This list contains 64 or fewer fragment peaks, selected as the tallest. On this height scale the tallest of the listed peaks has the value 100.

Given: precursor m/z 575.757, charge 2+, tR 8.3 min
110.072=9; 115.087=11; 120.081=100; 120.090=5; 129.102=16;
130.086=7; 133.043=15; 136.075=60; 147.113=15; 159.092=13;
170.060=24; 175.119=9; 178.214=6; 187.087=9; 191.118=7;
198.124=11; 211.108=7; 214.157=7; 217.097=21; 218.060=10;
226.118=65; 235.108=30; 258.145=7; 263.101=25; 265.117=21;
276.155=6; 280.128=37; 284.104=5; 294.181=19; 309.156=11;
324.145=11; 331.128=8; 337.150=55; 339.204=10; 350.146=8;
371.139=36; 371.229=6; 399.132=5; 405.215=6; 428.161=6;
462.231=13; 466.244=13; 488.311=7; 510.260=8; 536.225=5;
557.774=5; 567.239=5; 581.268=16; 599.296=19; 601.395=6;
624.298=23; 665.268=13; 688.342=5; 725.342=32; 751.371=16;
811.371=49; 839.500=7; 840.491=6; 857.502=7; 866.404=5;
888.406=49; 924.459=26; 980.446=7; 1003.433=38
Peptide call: FDYTNSEFK (prob. 99%)
PTMs: none
Molecular formula: C53H71N11O18
Matched intensity: 39%
Cleavages seen: 7 of 8
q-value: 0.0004
Order taken from the database: S6-E7
Peak assignments: {"y1": 147.113, "y2": 294.181, "y4": 510.260, "y5": 624.298, "y6": 725.342, "y7": 888.406, "y8": 1003.433, "b2": 263.101, "y1-H2O": 129.102, "y1-NH3": 130.086, "y3-H2O": 405.215, "a2": 235.108, "precursor-NH3(2+)": 567.239, "imm(F)": 120.081, "imm(Y)": 136.075}

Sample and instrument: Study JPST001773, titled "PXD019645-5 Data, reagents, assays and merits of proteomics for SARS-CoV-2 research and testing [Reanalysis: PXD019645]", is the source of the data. The enzyme used for digestion was trypsin. Spectra were acquired on Orbitrap Fusion Lumos.